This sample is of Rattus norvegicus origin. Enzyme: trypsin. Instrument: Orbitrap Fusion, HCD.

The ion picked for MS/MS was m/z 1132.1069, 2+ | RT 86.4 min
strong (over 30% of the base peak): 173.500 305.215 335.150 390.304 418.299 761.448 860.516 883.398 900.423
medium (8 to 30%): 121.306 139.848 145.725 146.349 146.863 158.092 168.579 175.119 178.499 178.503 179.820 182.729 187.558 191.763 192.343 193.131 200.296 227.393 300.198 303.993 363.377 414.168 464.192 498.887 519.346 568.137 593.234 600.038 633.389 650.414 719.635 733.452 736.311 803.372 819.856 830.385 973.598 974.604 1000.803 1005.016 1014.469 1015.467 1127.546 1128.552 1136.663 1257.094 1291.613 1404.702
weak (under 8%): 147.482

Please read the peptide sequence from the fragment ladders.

Neutral mass 2262.199 Da (precursor m/z 1132.1069, 2+).

y series from the C-terminal end, starting value H2O + H+ (19.018):
y1 175.119: +156.101 = R
y2 335.150: +160.031 = C(+57.02)
y3 464.192: +129.042 = E
y4 593.234: +129.042 = E
y6 803.372: +210.138 = a gap that fits L/I + P (order open)
y7 900.423: +97.051 = P
y8 1014.469: +114.046 = N
y9 1127.546: +113.077 = L/I
Last y ion to MH+: 1135.66 = a stretch of undetermined residues

b series, N-terminal residue first, counted from a proton (1.007):
b1 418.299: +417.292 = L/I with the terminal +304.21
b2 519.346: +101.047 = T
b3 633.389: +114.043 = N
b4 761.448: +128.059 = Q
b5 860.516: +99.068 = V
b6 973.598: +113.082 = L/I
b7 1136.663: +163.065 = Y

These steps get as far as [+304.2071]-LTNQVLYLNP[210.138]EEC[+57.0215]R, leaving the gaps open. L is written for L/I.

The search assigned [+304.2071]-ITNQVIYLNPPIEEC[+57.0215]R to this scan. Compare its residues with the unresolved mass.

The gap of 210.138 is PI, calculated 210.137.
Total: 2262.200 Da calculated, 2262.199 Da from the precursor.

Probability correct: 99%
Explained peaks: 175.119 (y1) | 335.150 (y2) | 464.192 (y3) | 593.234 (y4) | 803.372 (y6) | 900.423 (y7) | 1014.469 (y8) | 1127.546 (y9) | 418.299 (b1) | 519.346 (b2) | 633.389 (b3) | 761.448 (b4) | 860.516 (b5) | 973.598 (b6) | 1136.663 (b7) | 158.092 (y1-17) | 883.398 (y7-17) | 390.304 (a1) | 733.452 (a4) | 305.215 (cleaved tag) | 974.604 (b6 isotope) | 1015.467 (y8 isotope) | 1128.552 (y9 isotope)